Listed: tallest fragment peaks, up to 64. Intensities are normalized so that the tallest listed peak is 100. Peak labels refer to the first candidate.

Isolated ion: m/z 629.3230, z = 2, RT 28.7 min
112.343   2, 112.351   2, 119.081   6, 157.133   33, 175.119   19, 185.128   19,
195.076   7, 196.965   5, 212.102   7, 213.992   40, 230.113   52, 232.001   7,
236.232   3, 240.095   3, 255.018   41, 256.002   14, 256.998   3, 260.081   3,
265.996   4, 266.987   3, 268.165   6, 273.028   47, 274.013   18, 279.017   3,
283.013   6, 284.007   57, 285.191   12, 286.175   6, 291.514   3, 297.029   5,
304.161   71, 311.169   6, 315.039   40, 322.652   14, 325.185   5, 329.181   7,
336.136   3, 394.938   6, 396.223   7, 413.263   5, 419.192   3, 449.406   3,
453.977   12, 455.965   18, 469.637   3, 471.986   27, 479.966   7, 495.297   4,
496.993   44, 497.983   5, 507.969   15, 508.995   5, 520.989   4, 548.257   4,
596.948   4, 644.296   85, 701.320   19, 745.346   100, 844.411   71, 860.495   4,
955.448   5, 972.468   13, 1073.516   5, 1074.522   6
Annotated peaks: {"745.346": "y6", "644.296": "y5", "844.411": "y7", "304.161": "y2", "230.113": "internal TQ", "157.133": "a2", "185.128": "b2", "175.119": "y1", "322.652": "y5(2+)", "972.468": "y8", "212.102": "internal TQ-H2O", "396.223": "b4-H2O", "329.181": "internal TQV", "286.175": "b3", "1074.522": "y9 13C", "311.169": "internal TQV-H2O", "268.165": "b3-H2O", "1073.516": "y9", "955.448": "y8-NH3", "419.192": "y3"}
Match: ALTQVTPQDER
Chance of being right: 0.99
Modified residues: none; Calculated mass: 1256.6361 Da; Matched intensity: 50%; Protein: Cell surface glycoprotein MUC18 (MCAM, P43121); Protein positions: 102-112; Order taken from the database: A1-L2, P7-Q8

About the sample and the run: Derived from Homo sapiens. Which fragmentation method? HCD.